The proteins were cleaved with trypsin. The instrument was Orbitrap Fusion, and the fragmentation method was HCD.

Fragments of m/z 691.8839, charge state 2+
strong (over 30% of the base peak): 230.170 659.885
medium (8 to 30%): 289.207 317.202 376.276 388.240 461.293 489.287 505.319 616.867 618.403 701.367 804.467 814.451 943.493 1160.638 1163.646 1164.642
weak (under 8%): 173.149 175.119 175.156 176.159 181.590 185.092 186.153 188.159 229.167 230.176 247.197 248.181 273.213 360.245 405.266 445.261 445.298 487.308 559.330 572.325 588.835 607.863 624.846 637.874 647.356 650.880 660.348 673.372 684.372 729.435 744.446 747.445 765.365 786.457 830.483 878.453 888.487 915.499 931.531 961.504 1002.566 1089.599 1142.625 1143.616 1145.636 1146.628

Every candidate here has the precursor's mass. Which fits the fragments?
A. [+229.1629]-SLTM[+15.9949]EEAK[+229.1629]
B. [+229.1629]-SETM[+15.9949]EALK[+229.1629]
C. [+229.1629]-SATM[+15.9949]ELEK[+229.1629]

C fits best.

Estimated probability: 0.99
Assignments: [(230.170, "intact tag"), (289.207, "a1"), (317.202, "b1"), (360.245, "a2"), (376.276, "y1"), (388.240, "b2"), (461.293, "a3"), (487.308, "y2-18"), (489.287, "b3"), (505.319, "y2"), (572.325, "b4-64"), (618.403, "y3"), (659.885, "precursor-64^2"), (701.367, "b5-64"), (729.435, "y4-18"), (747.445, "y4"), (765.365, "b5"), (814.451, "b6-64"), (830.483, "y5-64"), (878.453, "b6"), (931.531, "y6-64"), (943.493, "b7-64"), (1002.566, "y7-64")]